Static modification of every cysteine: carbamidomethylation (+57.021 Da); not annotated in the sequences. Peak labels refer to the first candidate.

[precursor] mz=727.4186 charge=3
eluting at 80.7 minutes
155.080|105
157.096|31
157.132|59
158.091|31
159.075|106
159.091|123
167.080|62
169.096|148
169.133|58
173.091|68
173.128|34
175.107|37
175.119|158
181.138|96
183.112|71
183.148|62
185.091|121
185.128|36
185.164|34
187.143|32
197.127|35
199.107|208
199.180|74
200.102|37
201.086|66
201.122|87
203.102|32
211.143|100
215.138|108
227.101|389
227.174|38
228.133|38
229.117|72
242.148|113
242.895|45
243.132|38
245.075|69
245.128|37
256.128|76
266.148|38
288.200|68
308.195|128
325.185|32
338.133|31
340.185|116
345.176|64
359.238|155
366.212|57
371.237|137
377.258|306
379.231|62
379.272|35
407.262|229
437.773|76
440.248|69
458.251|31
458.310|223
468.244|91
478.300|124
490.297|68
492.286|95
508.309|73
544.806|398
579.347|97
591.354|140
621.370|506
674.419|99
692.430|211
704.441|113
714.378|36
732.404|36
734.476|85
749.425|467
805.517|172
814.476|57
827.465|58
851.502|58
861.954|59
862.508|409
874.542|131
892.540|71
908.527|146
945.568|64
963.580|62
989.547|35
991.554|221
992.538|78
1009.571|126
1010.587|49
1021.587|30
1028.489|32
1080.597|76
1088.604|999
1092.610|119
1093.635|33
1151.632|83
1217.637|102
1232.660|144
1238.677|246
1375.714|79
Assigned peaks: internal AL-CO = 157.132 | y1-NH3 = 158.091 | internal SA = 159.075 | b2 = 169.096 | internal AE-CO = 173.091 | internal VT-CO = 173.128 | y1 = 175.119 | internal VT-H2O = 183.112 | internal PL-CO = 183.148 | internal AL = 185.128 | internal TL-CO = 187.143 | internal TL-H2O = 197.127 | internal EP-CO = 199.107 | internal LL-CO = 199.180 | internal AE = 201.086 | internal VT = 201.122 | internal PL = 211.143 | internal TL = 215.138 | internal EP = 227.101 | internal LL = 227.174 | internal LQ = 242.148 | internal EL = 243.132 | b3 = 266.148 | y2 = 288.200 | internal PPL = 308.195 | internal PEL = 340.185 | y3 = 359.238 | b4 = 379.231 | internal PPLV = 407.262 | y4 = 458.310 | internal PELQ = 468.244 | b5 = 478.300 | internal PPLVT = 508.309 | y9^2+ = 544.806 | b6 = 579.347 | y5 = 621.370 | b7-H2O = 674.419 | b7 = 692.430 | y6-NH3 = 732.404 | y6 = 749.425 | b8 = 805.517 | y7 = 862.508 | b9-H2O = 874.542 | b9 = 892.540 | b10-H2O = 945.568 | b10 = 963.580 | y8 = 991.554 | y9 = 1088.604 | b11 = 1092.610 | y10 = 1217.637 | y12 = 1375.714
Proposed sequence: APPLVTLLSAEPELQYVALR
Match probability: 0.99
Matched intensity: 67%; From protein: AP-1 complex subunit beta-1 (AP1B1, Q10567); Position in protein: 285-304; Neutral mass: 2179.234 Da

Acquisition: The biological source of the sample is Homo sapiens. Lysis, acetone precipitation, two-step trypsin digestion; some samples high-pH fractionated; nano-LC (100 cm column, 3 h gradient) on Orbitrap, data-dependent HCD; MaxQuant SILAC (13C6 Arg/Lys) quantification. Experimental condition: strain: HCA2-hTert; material: primary fibroblasts; genotype: wild type; treatment: heavy SILAC labeling (13C6 Arg, 13C6 Lys); time: 4 days of labeling; medium: SILAC MEM with 15% dialyzed FBS; setting: confluent quiescent culture; fraction: 7. The experiment used HCD for fragmentation.